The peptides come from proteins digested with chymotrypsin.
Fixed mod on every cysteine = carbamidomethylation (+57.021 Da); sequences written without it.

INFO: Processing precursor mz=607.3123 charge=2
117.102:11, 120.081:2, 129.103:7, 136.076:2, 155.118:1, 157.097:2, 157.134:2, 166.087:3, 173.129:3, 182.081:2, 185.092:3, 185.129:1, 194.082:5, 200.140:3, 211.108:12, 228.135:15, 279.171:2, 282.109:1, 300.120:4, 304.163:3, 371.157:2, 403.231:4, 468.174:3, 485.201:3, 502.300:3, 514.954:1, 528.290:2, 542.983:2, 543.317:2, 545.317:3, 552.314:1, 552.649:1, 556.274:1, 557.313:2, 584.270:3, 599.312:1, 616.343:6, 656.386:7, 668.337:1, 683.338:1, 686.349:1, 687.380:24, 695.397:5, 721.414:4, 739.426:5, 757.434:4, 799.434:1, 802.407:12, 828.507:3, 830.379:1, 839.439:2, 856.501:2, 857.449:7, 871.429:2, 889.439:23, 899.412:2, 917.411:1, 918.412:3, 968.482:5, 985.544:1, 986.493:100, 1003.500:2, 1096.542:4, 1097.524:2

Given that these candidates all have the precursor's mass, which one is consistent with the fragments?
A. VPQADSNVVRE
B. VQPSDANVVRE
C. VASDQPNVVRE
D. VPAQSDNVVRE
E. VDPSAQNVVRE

Answer B: VQPSDANVVRE. Looking at matched b and y ions, we get 5 for A, 9 for B, 4 for C, 4 for D and 4 for E.

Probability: 0.99
Peak labels: y9 (986.493); y6 (687.380); y8 (889.439); b2 (228.135); b2-NH3 (211.108); y7 (802.407); y5 (616.343); y9-H2O (968.482); y3 (403.231); y10-H2O (1096.542); int(PSD) (300.120); int(PSDANV) (584.270); int(PS) (185.092); int(PSDAN) (485.201); y4 (502.300); a2 (200.140); y2 (304.163); int(PS-CO) (157.097); y10-NH3 (1097.524); int(PSDA) (371.157); y8-H2O (871.429); y5-NH3 (599.312); int(PSD-H2O) (282.109)